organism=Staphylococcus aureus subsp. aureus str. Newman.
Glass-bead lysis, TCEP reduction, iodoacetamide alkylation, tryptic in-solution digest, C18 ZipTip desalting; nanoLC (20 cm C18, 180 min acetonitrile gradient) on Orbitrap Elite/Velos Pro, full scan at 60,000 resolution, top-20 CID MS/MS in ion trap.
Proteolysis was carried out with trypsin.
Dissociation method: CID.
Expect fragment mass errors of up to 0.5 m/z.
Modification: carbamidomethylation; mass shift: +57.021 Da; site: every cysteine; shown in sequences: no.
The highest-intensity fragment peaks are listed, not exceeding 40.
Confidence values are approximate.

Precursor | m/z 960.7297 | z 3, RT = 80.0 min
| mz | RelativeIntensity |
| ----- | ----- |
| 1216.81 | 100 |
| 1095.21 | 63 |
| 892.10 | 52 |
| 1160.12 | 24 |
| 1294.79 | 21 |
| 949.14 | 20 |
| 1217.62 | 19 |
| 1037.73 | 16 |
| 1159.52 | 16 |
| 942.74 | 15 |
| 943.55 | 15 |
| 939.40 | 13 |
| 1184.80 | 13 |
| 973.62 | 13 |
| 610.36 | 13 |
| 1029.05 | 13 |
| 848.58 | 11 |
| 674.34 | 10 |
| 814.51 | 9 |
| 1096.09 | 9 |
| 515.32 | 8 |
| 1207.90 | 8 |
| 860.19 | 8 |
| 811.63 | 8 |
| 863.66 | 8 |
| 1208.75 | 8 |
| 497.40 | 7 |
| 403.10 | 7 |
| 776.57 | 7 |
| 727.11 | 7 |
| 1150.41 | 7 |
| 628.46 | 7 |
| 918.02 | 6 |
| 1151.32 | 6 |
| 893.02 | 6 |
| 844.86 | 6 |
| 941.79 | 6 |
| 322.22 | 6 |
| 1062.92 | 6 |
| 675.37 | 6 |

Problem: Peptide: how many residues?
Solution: Residue count: 23.

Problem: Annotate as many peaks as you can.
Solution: b6-H2O+ (674.34), y11++ (727.11), y19+++ (811.63), y13++ (848.58), y21+++ (863.66), y14++ (892.10), y22+++ (918.02), y15++ (973.62), y16++ (1037.73), y17++ (1095.21), y18-H2O++ (1150.41), y18++ (1159.52), y19++ (1216.81), y21++ (1294.79)

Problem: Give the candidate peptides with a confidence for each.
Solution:
1) EYGVNEDQYSNEDEM[Oxidation]FQLVHDM[Oxidation]R (confidence 99%)

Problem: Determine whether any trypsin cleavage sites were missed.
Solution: No missed sites.

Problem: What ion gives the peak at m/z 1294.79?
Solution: At m/z 1294.79: y21++, corresponding to the last 21 residues (GVNEDQYSNEDEMFQLVHDMR), charge 2+.